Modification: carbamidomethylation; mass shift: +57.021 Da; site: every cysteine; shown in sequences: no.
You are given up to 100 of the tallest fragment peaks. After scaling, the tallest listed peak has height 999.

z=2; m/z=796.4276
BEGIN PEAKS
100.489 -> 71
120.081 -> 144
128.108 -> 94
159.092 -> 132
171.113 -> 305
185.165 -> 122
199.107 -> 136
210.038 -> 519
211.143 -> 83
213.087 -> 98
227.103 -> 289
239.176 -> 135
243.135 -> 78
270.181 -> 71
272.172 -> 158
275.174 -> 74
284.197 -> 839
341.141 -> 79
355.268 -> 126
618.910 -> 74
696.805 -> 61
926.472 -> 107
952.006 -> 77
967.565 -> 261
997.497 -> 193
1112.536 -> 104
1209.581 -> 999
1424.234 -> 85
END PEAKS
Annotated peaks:
y2	272.172
y8	926.472
y9	997.497
y10	1112.536
y11	1209.581
b2	171.113
b3	284.197
internal-PD	213.087
internal-GLV	270.181
imm. F	120.081
Match: IGLVPDAGSTYFVPR
ID confidence: 99%
Explained intensity: 55% | Bonds covered: 7 of 14 | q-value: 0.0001 | Protein: 2-(1,2-epoxy-1,2-dihydrophenyl)acetyl-CoA isomerase (H16_A3593, Q0K5S0) | Species: Cupriavidus necator | Observed mass: 1590.841 Da

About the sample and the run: The sample was taken from Cupriavidus necator H16. Conditions of this sample: strain: Re2058/pCB113 (derived from H16); material: promoter pull-down eluate from crude protein extract; medium: mineral salts medium with canola oil and urea; treatment: promoter DNA pull-down. The protein sample was treated with trypsin for digestion. Instrument used: Q Exactive HF. Fragment m/z values are singly charged equivalents where a charge could be assigned, and as recorded otherwise.